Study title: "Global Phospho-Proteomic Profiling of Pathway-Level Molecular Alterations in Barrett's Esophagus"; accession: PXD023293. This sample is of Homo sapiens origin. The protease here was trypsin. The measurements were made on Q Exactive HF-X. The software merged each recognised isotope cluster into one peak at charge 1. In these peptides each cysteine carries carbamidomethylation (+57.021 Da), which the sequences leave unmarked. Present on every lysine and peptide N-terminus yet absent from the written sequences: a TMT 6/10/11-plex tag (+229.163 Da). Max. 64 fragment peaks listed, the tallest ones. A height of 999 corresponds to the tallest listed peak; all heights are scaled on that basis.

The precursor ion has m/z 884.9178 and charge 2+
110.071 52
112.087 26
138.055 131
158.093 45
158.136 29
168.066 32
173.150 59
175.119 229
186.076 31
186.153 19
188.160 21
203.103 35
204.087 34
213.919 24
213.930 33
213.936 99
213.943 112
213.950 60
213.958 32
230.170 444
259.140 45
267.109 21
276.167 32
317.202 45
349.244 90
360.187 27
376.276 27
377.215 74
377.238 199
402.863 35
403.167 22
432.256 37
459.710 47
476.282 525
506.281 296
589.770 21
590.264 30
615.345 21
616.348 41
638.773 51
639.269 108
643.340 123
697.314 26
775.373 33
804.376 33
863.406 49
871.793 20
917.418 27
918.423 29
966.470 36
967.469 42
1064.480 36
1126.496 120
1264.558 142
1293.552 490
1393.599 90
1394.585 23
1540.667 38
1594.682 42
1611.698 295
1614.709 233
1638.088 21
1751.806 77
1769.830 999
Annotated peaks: immonium H 110.07; immonium R-17 112.09; y1-17 158.09; y1 175.12; tag ion 230.17; y2-17 259.14; y2 276.17; a1 349.24; y3-17 360.19; y3 377.22; b1 377.24; y4 476.28; b2 506.28; b7(2+) 589.77; a3 615.35; b8-17(2+) 638.77; b3 643.34; b5 917.42; b5 13C 918.42; y8 966.47; y8 13C 967.47; b6 1064.48; y9 1126.50; b8 1293.55
ID: FEHCNFNDVTTR
Posterior probability: 99%
Modified residues: only the fixed ones
Calculated mass: 1767.8202 Da
Intensity explained: 48%
From protein: CD59 glycoprotein (CD59, P13987)
Position in protein: 67-78